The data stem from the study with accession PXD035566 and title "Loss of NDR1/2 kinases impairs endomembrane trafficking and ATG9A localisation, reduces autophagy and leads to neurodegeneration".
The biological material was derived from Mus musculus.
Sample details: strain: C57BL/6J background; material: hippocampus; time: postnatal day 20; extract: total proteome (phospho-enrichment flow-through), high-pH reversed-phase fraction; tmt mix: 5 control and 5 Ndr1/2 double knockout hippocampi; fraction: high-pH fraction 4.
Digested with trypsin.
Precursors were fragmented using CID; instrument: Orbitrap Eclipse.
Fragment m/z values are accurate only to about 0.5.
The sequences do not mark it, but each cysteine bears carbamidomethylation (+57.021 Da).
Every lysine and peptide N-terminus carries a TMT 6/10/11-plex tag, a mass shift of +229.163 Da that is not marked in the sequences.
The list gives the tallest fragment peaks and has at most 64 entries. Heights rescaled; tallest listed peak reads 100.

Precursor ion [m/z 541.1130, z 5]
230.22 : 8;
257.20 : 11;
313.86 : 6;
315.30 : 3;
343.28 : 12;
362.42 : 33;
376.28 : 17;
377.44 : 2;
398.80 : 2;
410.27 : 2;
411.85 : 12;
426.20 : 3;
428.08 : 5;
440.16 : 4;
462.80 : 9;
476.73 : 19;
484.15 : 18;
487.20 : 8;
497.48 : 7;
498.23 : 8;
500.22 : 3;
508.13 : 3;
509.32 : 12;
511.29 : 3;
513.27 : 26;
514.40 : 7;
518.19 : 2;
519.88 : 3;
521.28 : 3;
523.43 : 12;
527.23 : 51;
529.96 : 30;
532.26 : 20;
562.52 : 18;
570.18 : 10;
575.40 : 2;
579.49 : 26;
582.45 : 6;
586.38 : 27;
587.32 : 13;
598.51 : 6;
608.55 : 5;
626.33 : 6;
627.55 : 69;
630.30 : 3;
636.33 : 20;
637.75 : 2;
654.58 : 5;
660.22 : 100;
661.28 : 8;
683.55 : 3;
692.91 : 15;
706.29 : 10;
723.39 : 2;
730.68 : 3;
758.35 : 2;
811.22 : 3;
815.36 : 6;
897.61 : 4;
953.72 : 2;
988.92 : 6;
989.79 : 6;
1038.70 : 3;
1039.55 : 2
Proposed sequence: SGLVHVGDELREVN[Deamidated]GIAVLHK
Confidence in the match: 90%
Competing matches: none found
Mods: deamidation on N14 | Formula: C114[13C]8H203N31[15N]2O35 | Theoretical neutral mass: 2700.5328 Da | Share of listed intensity explained: 54% | Backbone bonds with an ion: 11 of 20 | Measured neutral mass: 2700.529 Da
Peak assignments: 257.20: y2^2, 362.42: b5^2, 376.28: y1, 377.44: y1 isotope, 411.85: b6^2, 484.15: y7^2, 487.20: b3, 498.23: b8^2, 513.27: y2, 514.40: y2 isotope, 527.23: y12^3, 562.52: b9^2, 570.18: y13^3, 579.49: b14^3, 586.38: b4, 587.32: b4 isotope, 626.33: y3, 627.55: y15^3, 636.33: b16^3, 692.91: b18^3, 706.29: y17^3, 723.39: b5, 953.72: b16^2, 1038.70: b18^2